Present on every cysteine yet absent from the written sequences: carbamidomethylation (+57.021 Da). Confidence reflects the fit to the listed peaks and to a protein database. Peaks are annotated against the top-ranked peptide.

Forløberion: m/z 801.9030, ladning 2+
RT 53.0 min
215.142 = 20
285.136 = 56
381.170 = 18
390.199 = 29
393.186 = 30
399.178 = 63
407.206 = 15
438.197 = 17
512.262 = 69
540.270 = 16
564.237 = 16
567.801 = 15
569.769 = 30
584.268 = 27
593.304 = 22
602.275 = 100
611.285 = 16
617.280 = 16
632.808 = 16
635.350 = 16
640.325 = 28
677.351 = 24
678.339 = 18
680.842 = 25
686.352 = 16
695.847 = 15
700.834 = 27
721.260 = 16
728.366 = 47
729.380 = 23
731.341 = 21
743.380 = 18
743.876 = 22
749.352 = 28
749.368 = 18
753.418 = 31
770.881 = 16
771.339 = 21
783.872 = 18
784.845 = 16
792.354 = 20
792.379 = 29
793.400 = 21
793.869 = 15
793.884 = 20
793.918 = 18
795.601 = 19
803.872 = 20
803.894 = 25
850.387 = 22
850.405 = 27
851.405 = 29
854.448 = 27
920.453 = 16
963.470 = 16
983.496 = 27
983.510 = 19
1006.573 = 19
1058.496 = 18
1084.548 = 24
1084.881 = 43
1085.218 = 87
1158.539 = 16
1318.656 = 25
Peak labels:
285.136 → b2
381.170 → b3-H2O
390.199 → y4
399.178 → b3
512.262 → b4
584.268 → y6-H2O
602.275 → y6
640.325 → b5
728.366 → y13²⁺
731.341 → y7-H2O
749.352 → y7
753.418 → b6
793.400 → p-NH3²⁺
850.387 → y8
854.448 → b7
963.470 → y9
983.510 → b8-H2O
1318.656 → y12
Potential peptides: {"FHNIQITFPDAN(+0.98)GK": "moderate"}

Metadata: Taxonomy: Adineta vaga. Digested with trypsin. Mass spectrometer: timsTOF Pro.